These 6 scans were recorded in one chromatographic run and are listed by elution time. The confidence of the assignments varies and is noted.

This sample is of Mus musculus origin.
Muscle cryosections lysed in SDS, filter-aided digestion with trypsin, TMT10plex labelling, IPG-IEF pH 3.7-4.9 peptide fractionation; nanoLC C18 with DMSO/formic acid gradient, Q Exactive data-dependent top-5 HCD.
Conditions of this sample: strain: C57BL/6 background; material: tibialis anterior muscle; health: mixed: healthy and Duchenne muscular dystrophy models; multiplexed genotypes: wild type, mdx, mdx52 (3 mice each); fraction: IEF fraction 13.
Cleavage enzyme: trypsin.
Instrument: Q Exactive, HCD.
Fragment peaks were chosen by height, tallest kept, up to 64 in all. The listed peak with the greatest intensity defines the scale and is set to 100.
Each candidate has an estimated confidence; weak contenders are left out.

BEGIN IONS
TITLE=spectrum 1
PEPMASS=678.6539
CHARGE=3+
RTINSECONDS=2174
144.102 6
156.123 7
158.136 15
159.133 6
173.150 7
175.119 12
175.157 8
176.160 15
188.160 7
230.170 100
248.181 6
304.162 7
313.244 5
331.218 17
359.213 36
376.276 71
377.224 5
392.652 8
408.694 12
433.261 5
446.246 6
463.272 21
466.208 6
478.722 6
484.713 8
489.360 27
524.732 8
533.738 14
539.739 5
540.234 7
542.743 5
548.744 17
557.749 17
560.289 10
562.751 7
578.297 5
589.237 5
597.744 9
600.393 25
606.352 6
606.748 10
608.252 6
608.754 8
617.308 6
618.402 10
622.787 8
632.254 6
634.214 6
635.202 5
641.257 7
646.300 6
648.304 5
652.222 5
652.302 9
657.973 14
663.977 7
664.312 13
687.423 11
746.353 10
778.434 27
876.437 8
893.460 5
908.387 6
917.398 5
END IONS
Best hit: [TMT6plex]-ESNTELAEDC[Carbamidomethyl]EIK[TMT6plex] + a calcium ion in place of two protons (+37.947 Da) (site open)
Estimated probability: 90%
Fragment annotation: 230.170 cleaved tag; 331.218 a1; 359.213 b1; 376.276 y1; 446.246 b2; 466.208 y5(2+); 489.360 y2; 560.289 b3; 600.393 y3-18; 618.402 y3; 622.787 y8(2+); 778.434 y4

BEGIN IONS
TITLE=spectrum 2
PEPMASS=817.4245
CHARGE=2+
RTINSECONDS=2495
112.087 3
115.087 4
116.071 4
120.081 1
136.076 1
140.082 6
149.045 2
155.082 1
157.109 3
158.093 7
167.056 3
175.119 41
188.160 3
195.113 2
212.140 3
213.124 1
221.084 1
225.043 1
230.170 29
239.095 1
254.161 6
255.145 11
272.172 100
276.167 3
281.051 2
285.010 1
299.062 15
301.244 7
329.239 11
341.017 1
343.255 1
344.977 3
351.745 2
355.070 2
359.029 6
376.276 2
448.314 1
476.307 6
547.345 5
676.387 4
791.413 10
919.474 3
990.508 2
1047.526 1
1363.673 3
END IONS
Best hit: [TMT6plex]-VFAEN[Deamidated]QAGLSDPR
Estimated probability: 98%
Modifications: a TMT 6/10/11-plex tag on the N-terminus and deamidation on N5
Chemical formula: C68[13C]4H113N18[15N]O24
Residues whose order the peaks leave open: L9-D11
Fragment annotation: 112.087 imm(R-17); 120.081 imm(F); 157.109 y1-18; 158.093 y1-17; 175.119 y1; 230.170 cleaved tag; 254.161 y2-18; 255.145 y2-17; 272.172 y2; 301.244 a1; 329.239 b1; 448.314 a2; 476.307 b2; 547.345 b3; 676.387 b4; 791.413 b5; 919.474 b6; 990.508 b7; 1047.526 b8

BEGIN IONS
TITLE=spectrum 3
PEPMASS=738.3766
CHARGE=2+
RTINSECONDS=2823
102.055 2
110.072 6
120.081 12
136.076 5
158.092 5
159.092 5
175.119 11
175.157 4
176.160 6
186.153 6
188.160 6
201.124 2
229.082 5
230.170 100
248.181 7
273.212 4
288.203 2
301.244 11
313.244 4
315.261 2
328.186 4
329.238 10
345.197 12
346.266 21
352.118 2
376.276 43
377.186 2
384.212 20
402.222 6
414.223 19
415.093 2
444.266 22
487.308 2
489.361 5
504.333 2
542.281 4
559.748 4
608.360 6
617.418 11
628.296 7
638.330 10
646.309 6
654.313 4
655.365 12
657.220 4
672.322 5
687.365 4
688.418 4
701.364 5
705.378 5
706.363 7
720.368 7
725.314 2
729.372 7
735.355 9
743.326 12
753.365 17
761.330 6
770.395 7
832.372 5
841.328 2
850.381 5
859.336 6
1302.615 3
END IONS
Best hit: [TMT6plex]-VDFDDIQK[TMT6plex] with a calcium ion in place of two protons (+37.947 Da) (unlocalised)
Estimated probability: 90%
Fragment annotation: 120.081 imm(F); 230.170 cleaved tag; 301.244 a1; 329.238 b1; 376.276 y1; 377.186 y4-17(2+); 444.266 b2; 487.308 y2-17; 504.333 y2; 617.418 y3; 706.363 b4; 729.372 precursor-18(2+); 753.365 y4-17; 770.395 y4; 841.328 b5-18; 859.336 b5

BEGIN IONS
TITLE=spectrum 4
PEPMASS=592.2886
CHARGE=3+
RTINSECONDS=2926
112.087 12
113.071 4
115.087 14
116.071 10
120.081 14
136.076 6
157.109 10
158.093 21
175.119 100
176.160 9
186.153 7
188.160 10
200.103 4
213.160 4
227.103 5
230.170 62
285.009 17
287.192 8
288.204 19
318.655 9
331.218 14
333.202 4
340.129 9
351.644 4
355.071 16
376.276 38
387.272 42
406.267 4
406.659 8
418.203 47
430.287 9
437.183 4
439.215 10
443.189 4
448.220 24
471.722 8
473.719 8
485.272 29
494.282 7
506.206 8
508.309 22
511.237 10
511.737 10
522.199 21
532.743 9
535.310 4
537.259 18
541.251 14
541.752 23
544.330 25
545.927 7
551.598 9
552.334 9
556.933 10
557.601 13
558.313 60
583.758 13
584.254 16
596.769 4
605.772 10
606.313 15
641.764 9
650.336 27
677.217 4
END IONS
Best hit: [TMT6plex]-TFGDTEAQVGDVLR with a calcium ion in place of two protons (+37.947 Da) (unlocalised)
Estimated probability: 90%
Fragment annotation: 112.087 imm(R-17); 120.081 imm(F); 157.109 y1-18; 158.093 y1-17; 175.119 y1; 230.170 cleaved tag; 288.204 y2; 331.218 b1; 387.272 y3; 439.215 y8-18(2+); 448.220 y8(2+); 535.310 b3; 650.336 b4

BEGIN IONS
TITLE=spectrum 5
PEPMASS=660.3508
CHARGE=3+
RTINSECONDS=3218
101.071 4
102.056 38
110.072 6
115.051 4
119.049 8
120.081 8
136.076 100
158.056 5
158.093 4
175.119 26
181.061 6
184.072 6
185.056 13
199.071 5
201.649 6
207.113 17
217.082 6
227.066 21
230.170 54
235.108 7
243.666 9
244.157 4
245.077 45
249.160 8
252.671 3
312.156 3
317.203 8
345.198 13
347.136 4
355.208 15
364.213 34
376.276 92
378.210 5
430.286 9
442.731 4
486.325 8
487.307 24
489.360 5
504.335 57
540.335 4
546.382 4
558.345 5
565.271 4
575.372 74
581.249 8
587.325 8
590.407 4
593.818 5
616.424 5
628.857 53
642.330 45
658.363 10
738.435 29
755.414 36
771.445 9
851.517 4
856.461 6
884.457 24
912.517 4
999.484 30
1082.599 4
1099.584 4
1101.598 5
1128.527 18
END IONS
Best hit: [TMT6plex]-SID[Dehydrated]DLEDELYAQK[TMT6plex]
Estimated probability: 45%
Runners-up: [TMT6plex]-SIDD[Dehydrated]LEDELYAQK[TMT6plex] - 45%
Fragment annotation, assuming the first: 101.071 imm(Q); 102.056 imm(E); 136.076 imm(Y); 207.113 int(YA-28); 217.082 int(ED-28); 227.066 int(ED-18); 230.170 cleaved tag; 235.108 int(YA); 244.157 y2-17(2+); 245.077 int(ED); 252.671 y2(2+); 317.203 b1; 376.276 y1; 430.286 b2; 486.325 y2-18; 487.307 y2-17; 504.335 y2; 558.345 y3-17; 575.372 y3; 642.330 b4; 738.435 y4; 755.414 b5; 851.517 y5; 856.461 a6; 884.457 b6; 999.484 b7; 1128.527 b8

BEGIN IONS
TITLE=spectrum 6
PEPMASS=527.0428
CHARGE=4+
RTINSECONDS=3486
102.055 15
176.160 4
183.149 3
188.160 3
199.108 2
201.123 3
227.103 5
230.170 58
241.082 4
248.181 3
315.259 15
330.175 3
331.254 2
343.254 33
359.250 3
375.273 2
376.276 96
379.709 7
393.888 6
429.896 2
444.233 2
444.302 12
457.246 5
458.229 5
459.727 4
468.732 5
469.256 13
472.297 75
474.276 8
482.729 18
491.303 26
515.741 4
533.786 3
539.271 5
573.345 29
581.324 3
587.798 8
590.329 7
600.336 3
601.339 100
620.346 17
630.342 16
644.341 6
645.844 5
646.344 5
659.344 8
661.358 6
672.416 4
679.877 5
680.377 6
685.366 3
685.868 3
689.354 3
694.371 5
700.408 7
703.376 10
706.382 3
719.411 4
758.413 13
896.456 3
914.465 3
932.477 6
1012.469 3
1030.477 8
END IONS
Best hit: no reliable match